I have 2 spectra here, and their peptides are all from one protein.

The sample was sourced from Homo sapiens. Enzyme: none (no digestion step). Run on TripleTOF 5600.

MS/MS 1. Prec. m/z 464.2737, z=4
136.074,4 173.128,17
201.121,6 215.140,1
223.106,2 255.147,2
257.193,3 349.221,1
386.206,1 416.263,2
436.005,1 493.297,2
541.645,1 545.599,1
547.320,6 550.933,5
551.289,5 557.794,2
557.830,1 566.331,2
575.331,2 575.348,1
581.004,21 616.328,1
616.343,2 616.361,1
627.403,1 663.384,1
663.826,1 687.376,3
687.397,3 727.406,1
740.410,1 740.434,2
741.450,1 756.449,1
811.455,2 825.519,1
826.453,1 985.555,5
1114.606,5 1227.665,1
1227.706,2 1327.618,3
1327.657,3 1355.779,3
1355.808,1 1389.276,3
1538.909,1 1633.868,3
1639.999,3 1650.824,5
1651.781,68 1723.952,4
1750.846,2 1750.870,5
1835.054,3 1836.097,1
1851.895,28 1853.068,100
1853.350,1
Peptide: ITQRKLEAARAAEQLR, very strong, 99%
Matched peaks:
136.074,4[?] 173.128,17[?]
201.121,6[?] 215.140,1[b2]
223.106,2[?] 255.147,2[?]
257.193,3[?] 349.221,1[?]
386.206,1[?] 416.263,2[y3]
436.005,1[y15++++] 493.297,2[?]
541.645,1[?] 545.599,1[?]
547.320,6[y14+++] 550.933,5[?]
551.289,5[?] 557.794,2[y10++]
557.830,1[?] 566.331,2[?]
575.331,2[?] 575.348,1[b10-H2O++]
581.004,21[y15+++] 616.328,1[?]
616.343,2[y5] 616.361,1[?]
627.403,1[b5] 663.384,1[?]
663.826,1[?] 687.376,3[y6]
687.397,3[?] 727.406,1[?]
740.410,1[?] 740.434,2[?]
741.450,1[?] 756.449,1[y13++]
811.455,2[y14-H2O++] 825.519,1[?]
826.453,1[y7-NH3] 985.555,5[y9]
1114.606,5[y10] 1227.665,1[y11]
1227.706,2[?] 1327.618,3[?]
1327.657,3[?] 1355.779,3[y12]
1355.808,1[?] 1389.276,3[?]
1538.909,1[?] 1633.868,3[?]
1639.999,3[?] 1650.824,5[?]
1651.781,68[?] 1723.952,4[y15-NH3]
1750.846,2[?] 1750.870,5[?]
1835.054,3[?] 1836.097,1[?]
1851.895,28[?] 1853.068,100[?]
1853.350,1[?]

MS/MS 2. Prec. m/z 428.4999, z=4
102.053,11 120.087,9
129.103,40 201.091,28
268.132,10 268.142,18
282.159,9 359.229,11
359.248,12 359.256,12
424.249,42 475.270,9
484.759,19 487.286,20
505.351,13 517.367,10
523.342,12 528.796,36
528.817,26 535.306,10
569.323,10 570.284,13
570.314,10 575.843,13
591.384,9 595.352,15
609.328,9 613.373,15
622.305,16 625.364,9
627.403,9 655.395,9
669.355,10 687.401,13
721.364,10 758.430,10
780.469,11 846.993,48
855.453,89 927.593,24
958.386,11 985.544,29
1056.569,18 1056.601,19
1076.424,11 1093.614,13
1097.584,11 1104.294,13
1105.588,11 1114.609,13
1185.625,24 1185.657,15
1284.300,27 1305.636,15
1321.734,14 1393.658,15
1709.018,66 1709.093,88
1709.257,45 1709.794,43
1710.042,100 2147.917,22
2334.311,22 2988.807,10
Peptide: QRKLEAARAAEQLRA, very strong, 99%
Matched peaks:
102.053,11[E immonium] 120.087,9[?]
129.103,40[?] 201.091,28[?]
268.132,10[?] 268.142,18[b2-NH3]
282.159,9[?] 359.229,11[?]
359.248,12[y3] 359.256,12[?]
424.249,42[precursor-NH3++++] 475.270,9[?]
484.759,19[y9-NH3++] 487.286,20[y4]
505.351,13[?] 517.367,10[?]
523.342,12[?] 528.796,36[y10++]
528.817,26[?] 535.306,10[?]
569.323,10[?] 570.284,13[?]
570.314,10[?] 575.843,13[?]
591.384,9[?] 595.352,15[?]
609.328,9[?] 613.373,15[?]
622.305,16[?] 625.364,9[?]
627.403,9[a5] 655.395,9[b5]
669.355,10[y6-H2O] 687.401,13[y6]
721.364,10[?] 758.430,10[y7]
780.469,11[b7-NH3] 846.993,48[?]
855.453,89[?] 927.593,24[?]
958.386,11[?] 985.544,29[y9]
1056.569,18[?] 1056.601,19[y10]
1076.424,11[?] 1093.614,13[?]
1097.584,11[?] 1104.294,13[?]
1105.588,11[?] 1114.609,13[?]
1185.625,24[y11] 1185.657,15[?]
1284.300,27[?] 1305.636,15[?]
1321.734,14[?] 1393.658,15[?]
1709.018,66[?] 1709.093,88[?]
1709.257,45[?] 1709.794,43[?]
1710.042,100[?] 2147.917,22[?]
2334.311,22[?] 2988.807,10[?]

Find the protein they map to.
HLA class I histocompatibility antigen, C alpha chain (HLA-C, P10321).

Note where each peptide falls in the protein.
ITQRKLEAARAAEQLR (166-181), QRKLEAARAAEQLRA (168-182).

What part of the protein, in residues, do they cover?
5% of the protein: 17 of 366 residues.